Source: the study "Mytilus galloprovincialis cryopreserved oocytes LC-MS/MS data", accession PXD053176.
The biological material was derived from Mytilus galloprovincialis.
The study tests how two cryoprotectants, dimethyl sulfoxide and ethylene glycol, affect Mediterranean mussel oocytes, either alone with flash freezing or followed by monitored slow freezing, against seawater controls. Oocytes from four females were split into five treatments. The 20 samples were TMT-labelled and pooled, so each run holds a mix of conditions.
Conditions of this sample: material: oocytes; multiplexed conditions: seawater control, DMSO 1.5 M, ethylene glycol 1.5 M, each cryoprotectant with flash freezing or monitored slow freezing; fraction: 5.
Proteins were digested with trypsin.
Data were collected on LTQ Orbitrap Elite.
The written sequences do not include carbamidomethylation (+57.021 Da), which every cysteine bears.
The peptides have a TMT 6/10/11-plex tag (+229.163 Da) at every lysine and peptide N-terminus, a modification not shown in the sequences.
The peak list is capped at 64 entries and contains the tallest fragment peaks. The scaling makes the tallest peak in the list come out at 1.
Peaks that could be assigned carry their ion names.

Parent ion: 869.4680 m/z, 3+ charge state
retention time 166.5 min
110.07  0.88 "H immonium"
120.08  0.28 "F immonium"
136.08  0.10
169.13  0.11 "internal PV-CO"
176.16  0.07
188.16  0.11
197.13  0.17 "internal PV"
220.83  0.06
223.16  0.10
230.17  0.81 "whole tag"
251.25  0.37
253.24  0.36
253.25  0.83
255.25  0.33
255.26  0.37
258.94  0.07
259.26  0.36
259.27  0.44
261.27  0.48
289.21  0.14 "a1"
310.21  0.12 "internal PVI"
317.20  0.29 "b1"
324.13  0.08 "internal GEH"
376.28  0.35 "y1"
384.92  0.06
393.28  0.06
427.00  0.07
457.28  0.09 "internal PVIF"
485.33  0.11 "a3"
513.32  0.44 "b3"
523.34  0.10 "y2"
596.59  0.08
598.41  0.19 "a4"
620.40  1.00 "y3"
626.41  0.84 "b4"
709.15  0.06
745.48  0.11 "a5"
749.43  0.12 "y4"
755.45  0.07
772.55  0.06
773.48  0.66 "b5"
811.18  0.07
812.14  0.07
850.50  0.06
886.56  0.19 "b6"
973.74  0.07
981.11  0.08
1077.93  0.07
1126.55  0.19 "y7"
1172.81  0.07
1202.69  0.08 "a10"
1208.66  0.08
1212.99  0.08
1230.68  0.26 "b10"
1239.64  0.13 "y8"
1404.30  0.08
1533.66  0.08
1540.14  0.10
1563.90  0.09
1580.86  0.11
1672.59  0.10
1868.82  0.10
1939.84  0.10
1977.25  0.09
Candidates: {"SPVIFIGTGEHIDDFEPFK": "99%"}
Mods: only the fixed ones | Monoisotopic mass: 2605.3834 Da | Mass error: -0.5 ppm | Share of listed intensity explained: 56% | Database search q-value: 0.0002 | Residues the ladder does not order: P2-V3, G7-E10, D13-F15